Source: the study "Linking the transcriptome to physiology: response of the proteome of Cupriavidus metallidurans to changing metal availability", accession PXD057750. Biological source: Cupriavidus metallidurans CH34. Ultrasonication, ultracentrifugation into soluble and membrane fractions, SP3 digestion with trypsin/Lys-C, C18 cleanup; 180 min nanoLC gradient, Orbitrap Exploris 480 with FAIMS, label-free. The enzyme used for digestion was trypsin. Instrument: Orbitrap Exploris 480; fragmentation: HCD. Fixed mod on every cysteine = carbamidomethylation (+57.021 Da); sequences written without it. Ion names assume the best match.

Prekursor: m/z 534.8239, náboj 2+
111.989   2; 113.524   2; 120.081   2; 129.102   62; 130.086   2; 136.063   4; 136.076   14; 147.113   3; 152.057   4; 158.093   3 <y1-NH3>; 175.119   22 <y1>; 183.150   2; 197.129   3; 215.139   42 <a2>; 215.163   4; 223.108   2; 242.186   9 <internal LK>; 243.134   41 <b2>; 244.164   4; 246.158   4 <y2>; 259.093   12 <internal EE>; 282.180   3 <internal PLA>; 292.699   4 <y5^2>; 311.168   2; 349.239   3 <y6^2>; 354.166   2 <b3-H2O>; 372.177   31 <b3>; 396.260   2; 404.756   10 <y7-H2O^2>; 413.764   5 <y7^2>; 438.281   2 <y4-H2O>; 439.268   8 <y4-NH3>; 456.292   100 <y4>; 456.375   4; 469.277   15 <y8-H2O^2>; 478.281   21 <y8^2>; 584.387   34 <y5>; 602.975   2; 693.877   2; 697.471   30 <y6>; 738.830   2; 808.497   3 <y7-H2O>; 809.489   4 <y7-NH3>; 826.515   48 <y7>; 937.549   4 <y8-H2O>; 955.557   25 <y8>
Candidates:
1. IEELKPLAR (prob. 99%)
Formula: C48H85N13O14 | Calculated mass: 1067.6339 Da | Error: -0.6 ppm | Precursor neutral mass: 1067.633 Da | Peptide ends: one end was not made by the enzyme | Residues the ladder does not order: P6-L7